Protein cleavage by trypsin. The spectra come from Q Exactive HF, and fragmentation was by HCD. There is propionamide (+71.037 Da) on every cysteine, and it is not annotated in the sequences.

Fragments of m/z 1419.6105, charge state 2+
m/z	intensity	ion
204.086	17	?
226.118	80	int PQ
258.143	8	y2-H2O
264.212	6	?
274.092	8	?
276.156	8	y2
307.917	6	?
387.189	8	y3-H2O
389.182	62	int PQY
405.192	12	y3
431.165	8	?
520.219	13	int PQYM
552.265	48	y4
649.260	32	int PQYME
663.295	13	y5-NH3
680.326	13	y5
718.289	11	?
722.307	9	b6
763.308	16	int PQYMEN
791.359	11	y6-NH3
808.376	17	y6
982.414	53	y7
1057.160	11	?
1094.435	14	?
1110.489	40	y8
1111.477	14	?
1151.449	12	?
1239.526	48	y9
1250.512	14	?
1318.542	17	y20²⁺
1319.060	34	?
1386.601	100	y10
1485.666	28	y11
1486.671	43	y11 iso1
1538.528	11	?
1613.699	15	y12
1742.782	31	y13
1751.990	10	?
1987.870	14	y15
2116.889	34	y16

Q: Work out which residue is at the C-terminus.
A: That is lysine (K).

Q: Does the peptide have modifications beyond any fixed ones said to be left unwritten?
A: No.

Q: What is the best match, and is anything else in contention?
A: TTPQYMENMEQVFEQCQQFEEK, 99%